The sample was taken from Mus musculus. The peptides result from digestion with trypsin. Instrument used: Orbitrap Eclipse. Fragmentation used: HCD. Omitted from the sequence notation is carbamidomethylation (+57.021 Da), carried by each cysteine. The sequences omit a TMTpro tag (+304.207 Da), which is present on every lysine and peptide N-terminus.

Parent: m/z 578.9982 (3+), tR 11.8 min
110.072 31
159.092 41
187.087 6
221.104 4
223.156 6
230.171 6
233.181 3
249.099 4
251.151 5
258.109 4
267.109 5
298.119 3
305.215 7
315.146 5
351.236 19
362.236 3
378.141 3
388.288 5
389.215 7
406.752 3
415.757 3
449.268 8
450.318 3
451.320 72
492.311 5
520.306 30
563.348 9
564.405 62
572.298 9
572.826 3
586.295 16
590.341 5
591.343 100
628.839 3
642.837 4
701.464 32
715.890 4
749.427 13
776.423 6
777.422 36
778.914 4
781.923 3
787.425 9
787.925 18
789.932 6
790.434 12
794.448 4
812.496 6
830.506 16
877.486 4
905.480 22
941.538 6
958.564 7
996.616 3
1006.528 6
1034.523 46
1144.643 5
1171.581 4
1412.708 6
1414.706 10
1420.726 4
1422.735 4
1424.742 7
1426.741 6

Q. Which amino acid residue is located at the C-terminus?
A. Lysine [K].

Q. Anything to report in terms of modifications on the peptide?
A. No, there is none to report.

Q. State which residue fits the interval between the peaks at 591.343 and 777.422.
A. The gap equals 186.079 and corresponds to tryptophan (W), which has a residue mass of 186.079.

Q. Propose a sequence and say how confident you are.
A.
- GSAAWQEHLK (99%)

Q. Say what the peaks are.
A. 110.07 is Imm-H; 159.09 is Imm-W; 223.16 is internal-HL-CO; 249.10 is internal-EH-H2O; 251.15 is internal-HL; 258.11 is internal-QE; 267.11 is internal-EH; 305.22 is whole tag; 315.15 is internal-WQ; 351.24 is y3^2; 362.24 is b1; 406.75 is y4-H2O^2; 415.76 is y4^2; 449.27 is b2; 451.32 is y1; 492.31 is a3; 520.31 is b3; 563.35 is a4; 564.41 is y2; 572.83 is y6^2; 586.30 is b8^2; 591.34 is b4; 642.84 is b9^2; 701.46 is y3; 749.43 is a5; 777.42 is b5; 812.50 is y4-H2O; 830.51 is y4; 877.49 is a6; 905.48 is b6; 941.54 is y5-NH3; 958.56 is y5; 1006.53 is a7; 1034.52 is b7; 1144.64 is y6; 1171.58 is b8